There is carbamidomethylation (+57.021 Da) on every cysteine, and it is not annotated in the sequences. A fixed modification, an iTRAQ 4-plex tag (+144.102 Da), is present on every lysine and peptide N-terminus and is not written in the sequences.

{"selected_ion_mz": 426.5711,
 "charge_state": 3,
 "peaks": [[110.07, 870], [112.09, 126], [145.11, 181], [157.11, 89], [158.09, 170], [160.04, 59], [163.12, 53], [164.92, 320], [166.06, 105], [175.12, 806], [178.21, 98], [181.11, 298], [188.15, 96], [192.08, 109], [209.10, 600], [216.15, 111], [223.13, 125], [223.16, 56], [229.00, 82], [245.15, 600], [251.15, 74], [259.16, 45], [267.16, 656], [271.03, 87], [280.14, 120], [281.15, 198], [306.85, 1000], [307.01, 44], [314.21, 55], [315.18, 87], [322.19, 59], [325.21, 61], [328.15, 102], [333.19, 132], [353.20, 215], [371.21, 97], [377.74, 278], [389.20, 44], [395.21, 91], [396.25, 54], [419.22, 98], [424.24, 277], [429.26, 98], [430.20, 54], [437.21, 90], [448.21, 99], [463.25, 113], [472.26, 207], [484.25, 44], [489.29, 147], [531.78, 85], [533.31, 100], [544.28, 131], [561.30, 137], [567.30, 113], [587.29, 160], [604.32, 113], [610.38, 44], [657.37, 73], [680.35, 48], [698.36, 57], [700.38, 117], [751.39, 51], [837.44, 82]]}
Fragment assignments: 110.07 = immonium H | 175.12 = y1+ | 209.10 = internal-HA | 245.15 = y4++ | 181.11 = internal-HA-CO | 424.24 = b3+ | 353.20 = b2+ | 472.26 = y4-NH3+ | 281.15 = b4++ | 145.11 = intact tag | 158.09 = y1-NH3+ | 587.29 = y5-NH3+ | 489.29 = y4+ | 561.30 = b4+ | 112.09 = immonium R-NH3 | 700.38 = y6-NH3+ | 463.25 = y8++ | 604.32 = y5+ | 216.15 = b1+ | 533.31 = a4+ | 419.22 = y7-NH3++ | 371.21 = y3-NH3+ | 188.15 = a1+ | 395.21 = b6++ | 437.21 = internal-AHLD | 157.11 = y1-H2O+ | 315.18 = internal-TGR | 531.78 = y9++ | 837.44 = y7-NH3+ | 251.15 = internal-HL | 325.21 = a2+ | 322.19 = internal-AHL | 223.16 = internal-HL-CO | 430.20 = internal-DTGR | 396.25 = a3+
Peptide: AHAHLDTGRR
ID confidence: near certain
Lower-ranked matches: none
Mods: only the fixed ones
Calculated mass: 1276.6871 Da
Precursor error: +3.5 ppm
Bonds covered: 7 of 9
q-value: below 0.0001
From protein: Neutral alpha-glucosidase AB (Ganab, Q8BHN3)
Organism: Mus musculus
Order taken from the database: T7-R9

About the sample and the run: This sample is of Mus musculus origin. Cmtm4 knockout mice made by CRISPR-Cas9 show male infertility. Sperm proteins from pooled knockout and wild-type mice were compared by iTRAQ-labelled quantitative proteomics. Experimental condition: material: sperm; itraq mix: Cmtm4 knockout and wild type. Proteolysis: trypsin. The instrument used was Q Exactive.